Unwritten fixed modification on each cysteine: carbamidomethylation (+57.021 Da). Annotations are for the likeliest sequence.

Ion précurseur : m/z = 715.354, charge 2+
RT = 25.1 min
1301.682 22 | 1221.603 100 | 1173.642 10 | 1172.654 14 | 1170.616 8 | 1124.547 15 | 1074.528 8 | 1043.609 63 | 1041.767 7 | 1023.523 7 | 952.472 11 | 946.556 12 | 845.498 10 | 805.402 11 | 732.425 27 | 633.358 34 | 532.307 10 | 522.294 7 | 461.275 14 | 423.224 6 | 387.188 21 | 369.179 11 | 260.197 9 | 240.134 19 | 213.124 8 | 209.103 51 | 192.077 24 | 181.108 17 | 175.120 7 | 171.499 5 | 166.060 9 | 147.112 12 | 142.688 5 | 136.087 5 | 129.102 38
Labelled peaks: {"y1": 175.120, "y7": 805.402, "y8": 952.472, "y9": 1023.523, "y10": 1124.547, "y11": 1221.603, "b2": 209.103, "a2": 181.108}
Assignment: AHPTAFSCGNVIR (confidence 0.99)
Molecular formula: C61H96N20O18S | Calculated mass: 1428.6932 Da | Bonds covered: 6 of 12 | From protein: Translation initiation factor eIF2B subunit beta (GCD7, P32502) | Organism: Saccharomyces cerevisiae | Neutral mass: 1428.693 Da | Residues whose order the peaks leave open: A1-H2, S7-I12

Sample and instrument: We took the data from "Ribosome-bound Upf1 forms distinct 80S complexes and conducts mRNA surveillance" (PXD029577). Material from Saccharomyces cerevisiae was analysed. The sample: method: Orbitrap Fusion Lumos, C-terminal FLAG tag dataset. The sample was digested using trypsin.